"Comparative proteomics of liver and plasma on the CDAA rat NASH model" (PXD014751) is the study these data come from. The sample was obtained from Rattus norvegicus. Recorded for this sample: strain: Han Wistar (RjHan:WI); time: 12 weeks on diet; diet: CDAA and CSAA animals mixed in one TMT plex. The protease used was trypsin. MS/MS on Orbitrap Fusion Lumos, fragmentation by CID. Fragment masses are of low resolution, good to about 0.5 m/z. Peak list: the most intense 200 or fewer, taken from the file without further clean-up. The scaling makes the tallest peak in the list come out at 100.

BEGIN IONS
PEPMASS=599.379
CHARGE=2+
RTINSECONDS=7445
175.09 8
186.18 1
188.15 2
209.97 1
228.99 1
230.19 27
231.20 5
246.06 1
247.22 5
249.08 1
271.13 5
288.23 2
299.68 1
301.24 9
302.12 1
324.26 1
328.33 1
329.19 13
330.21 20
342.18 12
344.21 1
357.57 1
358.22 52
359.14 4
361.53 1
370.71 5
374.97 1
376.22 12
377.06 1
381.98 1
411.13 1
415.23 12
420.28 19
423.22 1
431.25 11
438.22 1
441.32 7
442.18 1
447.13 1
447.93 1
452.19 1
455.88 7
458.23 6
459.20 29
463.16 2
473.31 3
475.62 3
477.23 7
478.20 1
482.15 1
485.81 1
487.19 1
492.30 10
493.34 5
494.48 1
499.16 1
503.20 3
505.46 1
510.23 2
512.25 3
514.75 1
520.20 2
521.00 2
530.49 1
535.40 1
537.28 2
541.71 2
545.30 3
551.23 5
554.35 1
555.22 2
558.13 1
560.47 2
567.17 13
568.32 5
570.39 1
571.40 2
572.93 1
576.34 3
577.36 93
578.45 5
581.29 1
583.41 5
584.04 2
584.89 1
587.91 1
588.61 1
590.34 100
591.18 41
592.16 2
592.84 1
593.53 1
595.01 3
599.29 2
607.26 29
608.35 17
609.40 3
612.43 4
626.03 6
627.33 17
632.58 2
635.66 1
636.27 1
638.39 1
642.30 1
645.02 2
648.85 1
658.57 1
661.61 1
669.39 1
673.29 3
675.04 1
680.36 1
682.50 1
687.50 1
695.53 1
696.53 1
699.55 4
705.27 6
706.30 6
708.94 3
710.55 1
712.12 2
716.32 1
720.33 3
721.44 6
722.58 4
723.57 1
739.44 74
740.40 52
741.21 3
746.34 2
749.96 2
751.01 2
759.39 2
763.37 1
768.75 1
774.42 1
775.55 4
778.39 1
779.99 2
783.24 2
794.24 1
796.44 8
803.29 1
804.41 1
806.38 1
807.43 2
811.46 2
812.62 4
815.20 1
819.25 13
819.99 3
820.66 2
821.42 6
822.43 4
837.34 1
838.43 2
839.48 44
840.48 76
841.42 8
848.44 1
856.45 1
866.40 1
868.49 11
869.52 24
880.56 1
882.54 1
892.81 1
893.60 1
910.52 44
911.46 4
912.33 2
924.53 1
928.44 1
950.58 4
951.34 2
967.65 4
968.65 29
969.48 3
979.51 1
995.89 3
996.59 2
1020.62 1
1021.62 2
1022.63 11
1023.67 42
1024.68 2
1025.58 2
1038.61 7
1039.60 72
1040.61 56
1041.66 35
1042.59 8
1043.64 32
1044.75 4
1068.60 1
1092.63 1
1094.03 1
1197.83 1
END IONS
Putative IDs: {"[+229.1629]-QTPALVALR": "98%"}
PTMs: a TMT 6/10/11-plex tag on the N-terminus
Explained intensity: 37%
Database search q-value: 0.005
Source protein: 3-alpha-hydroxysteroid dehydrogenase (Akr1c9, P23457)
Precursor neutral mass: 1196.743 Da
Residues whose order the peaks leave open: P3-A4
Assigned peaks: parent-H2O²⁺ = 590.34; y8 = 840.48; y7 = 739.44; b1 = 358.22; b7 = 910.52; b6 = 839.48; b8 = 1023.67; b2 = 459.20; a1 = 330.21; b4 = 627.33; y3-NH3 = 342.18; a2 = 431.25; y1 = 175.09; y8 isotope = 841.42; y4 = 458.23; y7-H2O = 721.44; b6-H2O = 821.42; y2-NH3 = 271.13; b7 isotope = 911.46; y5 = 571.40; b8 isotope = 1024.68